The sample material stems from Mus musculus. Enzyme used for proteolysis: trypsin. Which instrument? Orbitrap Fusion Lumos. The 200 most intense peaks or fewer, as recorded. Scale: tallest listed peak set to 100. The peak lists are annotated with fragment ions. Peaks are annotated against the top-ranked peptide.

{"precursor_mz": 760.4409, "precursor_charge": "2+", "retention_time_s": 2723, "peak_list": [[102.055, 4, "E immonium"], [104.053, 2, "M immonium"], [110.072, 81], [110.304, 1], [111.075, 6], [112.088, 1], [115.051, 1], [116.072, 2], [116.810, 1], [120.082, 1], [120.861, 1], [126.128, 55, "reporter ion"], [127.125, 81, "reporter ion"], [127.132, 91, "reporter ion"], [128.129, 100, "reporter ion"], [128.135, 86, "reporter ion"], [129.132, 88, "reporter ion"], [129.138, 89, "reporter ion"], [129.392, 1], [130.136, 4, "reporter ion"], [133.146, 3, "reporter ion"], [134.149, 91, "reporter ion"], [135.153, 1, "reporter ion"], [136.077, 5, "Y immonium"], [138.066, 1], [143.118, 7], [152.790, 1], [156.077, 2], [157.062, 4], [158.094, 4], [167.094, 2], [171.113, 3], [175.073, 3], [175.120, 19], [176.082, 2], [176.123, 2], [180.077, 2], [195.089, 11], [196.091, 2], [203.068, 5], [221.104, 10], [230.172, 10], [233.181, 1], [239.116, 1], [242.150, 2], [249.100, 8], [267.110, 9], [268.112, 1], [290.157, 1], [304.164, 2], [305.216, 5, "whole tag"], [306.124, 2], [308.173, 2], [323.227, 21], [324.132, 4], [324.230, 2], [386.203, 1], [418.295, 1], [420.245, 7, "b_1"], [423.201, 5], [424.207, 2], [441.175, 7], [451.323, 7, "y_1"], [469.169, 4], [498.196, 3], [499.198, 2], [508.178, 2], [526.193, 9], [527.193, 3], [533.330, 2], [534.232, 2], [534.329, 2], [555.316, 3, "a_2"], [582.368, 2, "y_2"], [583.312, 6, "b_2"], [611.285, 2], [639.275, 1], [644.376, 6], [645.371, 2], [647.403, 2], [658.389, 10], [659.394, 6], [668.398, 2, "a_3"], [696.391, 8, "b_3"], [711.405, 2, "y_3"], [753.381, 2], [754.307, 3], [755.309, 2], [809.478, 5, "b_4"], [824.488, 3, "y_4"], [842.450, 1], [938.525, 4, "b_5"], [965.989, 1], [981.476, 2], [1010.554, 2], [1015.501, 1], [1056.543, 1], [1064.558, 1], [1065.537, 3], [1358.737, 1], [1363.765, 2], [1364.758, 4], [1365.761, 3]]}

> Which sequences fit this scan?
(+304.21)-DYLLEMK(+304.21)
Confidence: 98%

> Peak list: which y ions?
y1, y2, y3 and y4.